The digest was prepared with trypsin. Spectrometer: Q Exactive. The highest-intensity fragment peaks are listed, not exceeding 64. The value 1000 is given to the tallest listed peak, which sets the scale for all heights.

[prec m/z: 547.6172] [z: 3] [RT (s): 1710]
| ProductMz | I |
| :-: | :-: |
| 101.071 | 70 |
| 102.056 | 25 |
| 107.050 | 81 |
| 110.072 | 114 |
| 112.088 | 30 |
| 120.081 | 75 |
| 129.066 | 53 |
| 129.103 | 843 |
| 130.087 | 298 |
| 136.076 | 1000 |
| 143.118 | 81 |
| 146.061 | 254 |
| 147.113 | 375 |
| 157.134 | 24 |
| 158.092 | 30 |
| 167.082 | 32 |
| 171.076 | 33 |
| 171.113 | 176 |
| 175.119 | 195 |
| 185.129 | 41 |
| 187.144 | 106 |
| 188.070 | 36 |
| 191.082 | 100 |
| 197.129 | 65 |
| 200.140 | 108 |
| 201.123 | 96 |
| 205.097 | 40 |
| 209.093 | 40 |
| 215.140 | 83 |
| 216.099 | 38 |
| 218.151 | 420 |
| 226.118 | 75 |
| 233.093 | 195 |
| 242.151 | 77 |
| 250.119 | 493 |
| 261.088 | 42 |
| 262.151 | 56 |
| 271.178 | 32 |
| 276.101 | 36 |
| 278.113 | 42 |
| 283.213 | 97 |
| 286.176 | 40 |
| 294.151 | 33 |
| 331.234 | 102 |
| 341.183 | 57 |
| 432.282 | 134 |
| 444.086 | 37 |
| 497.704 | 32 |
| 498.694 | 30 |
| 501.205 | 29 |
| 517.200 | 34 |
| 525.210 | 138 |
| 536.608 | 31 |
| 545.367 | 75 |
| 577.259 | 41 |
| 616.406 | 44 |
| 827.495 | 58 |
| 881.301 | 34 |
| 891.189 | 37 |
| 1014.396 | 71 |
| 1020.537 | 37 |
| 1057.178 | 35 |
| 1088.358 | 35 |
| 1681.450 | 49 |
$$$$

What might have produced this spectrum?
NYTNKEM[+15.9949]QAITIAK
Match probability: 99%

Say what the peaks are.
136.076 -> Imm-Y; 129.103 -> y1-18; 250.119 -> a2; 218.151 -> y2; 147.113 -> y1; 130.087 -> y1-17; 432.282 -> y4; 200.140 -> y2-18; 187.144 -> int. IT-28; 331.234 -> y3; 201.123 -> y2-17; 215.140 -> int. IT; 545.367 -> y5; 101.071 -> Imm-Q; 197.129 -> int. IT-18; 827.495 -> y8-64; 616.406 -> y6; 261.088 -> b2-17; 278.113 -> b2; 185.129 -> int. AI; 286.176 -> int. AIT; 216.099 -> int. TN; 1020.537 -> y9; 276.101 -> int. M[+15.9949]Q; 102.056 -> Imm-E; 157.134 -> int. AI-28

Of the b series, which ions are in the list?
b2.

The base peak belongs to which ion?
For m/z 136.076, the assignment is Imm-Y: the immonium ion of tyrosine.

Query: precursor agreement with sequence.
Calculated m/z 547.6153 implies an error of +3.5 ppm.

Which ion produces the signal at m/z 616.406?
The m/z 616.406 peak is y6, meaning the last 6 residues (AITIAK), charge 1+.